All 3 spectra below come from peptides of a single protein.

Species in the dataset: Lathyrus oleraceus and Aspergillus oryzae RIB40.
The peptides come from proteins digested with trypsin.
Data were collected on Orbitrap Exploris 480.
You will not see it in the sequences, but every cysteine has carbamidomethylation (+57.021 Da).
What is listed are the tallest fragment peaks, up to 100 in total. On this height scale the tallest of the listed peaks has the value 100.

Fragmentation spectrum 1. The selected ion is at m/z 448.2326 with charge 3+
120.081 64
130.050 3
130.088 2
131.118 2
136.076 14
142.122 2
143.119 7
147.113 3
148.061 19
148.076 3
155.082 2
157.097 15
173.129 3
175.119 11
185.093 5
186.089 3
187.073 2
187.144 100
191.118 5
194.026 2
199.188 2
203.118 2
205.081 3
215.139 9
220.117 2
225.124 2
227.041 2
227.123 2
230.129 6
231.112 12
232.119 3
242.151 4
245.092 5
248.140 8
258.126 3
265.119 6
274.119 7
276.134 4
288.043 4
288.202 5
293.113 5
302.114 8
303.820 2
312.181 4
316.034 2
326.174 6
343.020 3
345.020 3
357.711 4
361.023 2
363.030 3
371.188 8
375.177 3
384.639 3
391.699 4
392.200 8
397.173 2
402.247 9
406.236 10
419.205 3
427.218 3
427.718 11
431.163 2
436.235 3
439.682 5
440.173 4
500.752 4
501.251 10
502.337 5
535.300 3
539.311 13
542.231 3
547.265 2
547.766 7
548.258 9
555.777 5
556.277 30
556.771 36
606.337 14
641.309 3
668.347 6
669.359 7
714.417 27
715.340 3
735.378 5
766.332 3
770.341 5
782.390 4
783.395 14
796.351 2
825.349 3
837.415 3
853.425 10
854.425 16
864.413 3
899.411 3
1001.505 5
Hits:
* TLQFANEHNIR | high
Marked peaks:
imm F	120.081
y1	175.119
a2	187.144
b2	215.139
y2	288.202
b3-NH3	326.174
y6++	391.699
y3	402.247
y7++	427.218
y8++	500.752
y4	539.311
y9-H2O++	555.777
y5	668.347
y6	782.390
y7	853.425

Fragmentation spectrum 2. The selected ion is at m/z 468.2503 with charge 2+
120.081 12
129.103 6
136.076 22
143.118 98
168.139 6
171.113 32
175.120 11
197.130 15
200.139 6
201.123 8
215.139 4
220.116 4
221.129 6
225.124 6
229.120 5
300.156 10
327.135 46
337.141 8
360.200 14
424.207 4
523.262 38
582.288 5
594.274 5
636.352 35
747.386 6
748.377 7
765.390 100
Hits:
* AVELYNAR | high
Marked peaks:
imm Y	136.076
a2	143.118
b2	171.113
y1	175.120
internal-VE-CO	201.123
internal-VE	229.120
b3	300.156
y3	360.200
y4	523.262
y5	636.352
y6-H2O	747.386
y6	765.390

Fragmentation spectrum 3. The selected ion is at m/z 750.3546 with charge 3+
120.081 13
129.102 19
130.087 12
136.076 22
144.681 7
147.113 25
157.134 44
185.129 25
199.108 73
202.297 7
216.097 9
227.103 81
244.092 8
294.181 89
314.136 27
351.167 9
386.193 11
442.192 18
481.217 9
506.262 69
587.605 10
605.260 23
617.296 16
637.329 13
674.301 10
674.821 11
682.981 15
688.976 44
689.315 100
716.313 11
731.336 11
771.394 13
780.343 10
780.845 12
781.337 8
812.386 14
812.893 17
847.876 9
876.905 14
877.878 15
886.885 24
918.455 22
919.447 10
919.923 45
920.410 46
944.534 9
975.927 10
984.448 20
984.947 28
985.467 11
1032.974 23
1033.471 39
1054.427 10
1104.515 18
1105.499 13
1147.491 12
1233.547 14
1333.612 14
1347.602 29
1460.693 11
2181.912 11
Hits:
* LAPESGAYLNEADFHQPDFK | high
Marked peaks:
imm F	120.081
y1-H2O	129.102
y1-NH3	130.087
imm Y	136.076
y1	147.113
a2	157.134
b2	185.129
internal-PE-CO	199.108
internal-SGA	216.097
internal-PE	227.103
internal-NE	244.092
y2	294.181
internal-PES	314.136
y6++	386.193
internal-PESGA	442.192
y4	506.262
internal-PESGAY	605.260
y5-NH3	617.296
y11++	674.301
y13++	812.386
y13++ M+1	812.893
y7	918.455
y16++	919.923
y17-NH3++	975.927
y17++	984.448
y17++ M+1	984.947
y18++	1032.974
y8	1033.471
y9	1104.515
y10	1233.547
y11	1347.602
y12	1460.693

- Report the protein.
  DNA, SC005 (AO090005000347, Q2USP5, Aspergillus oryzae).

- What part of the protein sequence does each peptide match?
  TLQFANEHNIR (137-147), AVELYNAR (319-326), LAPESGAYLNEADFHQPDFK (502-521).

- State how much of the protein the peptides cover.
  7% (39 of 567 residues).